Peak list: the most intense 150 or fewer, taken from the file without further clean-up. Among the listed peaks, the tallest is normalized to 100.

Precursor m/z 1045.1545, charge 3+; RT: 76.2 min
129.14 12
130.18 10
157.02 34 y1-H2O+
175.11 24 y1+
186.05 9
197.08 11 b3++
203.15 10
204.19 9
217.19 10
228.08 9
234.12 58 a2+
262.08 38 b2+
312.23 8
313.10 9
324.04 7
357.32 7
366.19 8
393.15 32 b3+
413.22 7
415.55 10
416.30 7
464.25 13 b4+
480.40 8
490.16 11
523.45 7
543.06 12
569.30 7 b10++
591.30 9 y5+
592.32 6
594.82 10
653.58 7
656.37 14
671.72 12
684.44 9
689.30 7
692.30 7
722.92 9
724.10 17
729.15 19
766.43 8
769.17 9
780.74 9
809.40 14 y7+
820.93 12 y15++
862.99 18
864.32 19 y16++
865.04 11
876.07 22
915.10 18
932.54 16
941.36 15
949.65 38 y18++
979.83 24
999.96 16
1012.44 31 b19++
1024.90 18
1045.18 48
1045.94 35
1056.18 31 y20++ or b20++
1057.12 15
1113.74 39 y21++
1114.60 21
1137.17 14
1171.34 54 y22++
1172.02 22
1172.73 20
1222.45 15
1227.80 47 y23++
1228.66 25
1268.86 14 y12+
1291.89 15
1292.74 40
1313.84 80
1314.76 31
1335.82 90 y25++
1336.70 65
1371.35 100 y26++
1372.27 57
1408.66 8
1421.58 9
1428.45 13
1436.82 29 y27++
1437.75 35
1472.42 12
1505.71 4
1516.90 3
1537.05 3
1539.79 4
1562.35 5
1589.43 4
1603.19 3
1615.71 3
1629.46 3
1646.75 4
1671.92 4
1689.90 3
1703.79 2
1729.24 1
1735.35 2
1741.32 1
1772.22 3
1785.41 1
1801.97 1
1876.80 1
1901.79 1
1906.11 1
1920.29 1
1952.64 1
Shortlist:
  NFMASELDDNVGLSRSETGSTISMSSLER, 99%
Elemental formula: C127H209N37O51S2
Mass error: +2.5 ppm
Explained intensity: 40%
Backbone bonds with an ion: 15 of 28
Measured neutral mass: 3132.442 Da

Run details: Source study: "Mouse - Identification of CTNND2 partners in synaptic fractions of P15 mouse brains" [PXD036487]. organism=Mus musculus. Brain subcellular fractionation gave CHAPS-solubilised synaptic membranes; co-IP used anti-CTNND2 or IgG cross-linked to protein G magnetic beads; on-bead trypsin/LysC digestion; C18 StageTip desalting; LC-MS/MS on an Orbitrap Fusion. The sample: strain: Swiss; material: brain synaptic membrane fraction; time: postnatal day 15. Digest: trypsin. Acquisition: HCD on Orbitrap Fusion. Fragment m/z values are accurate only to about 0.5.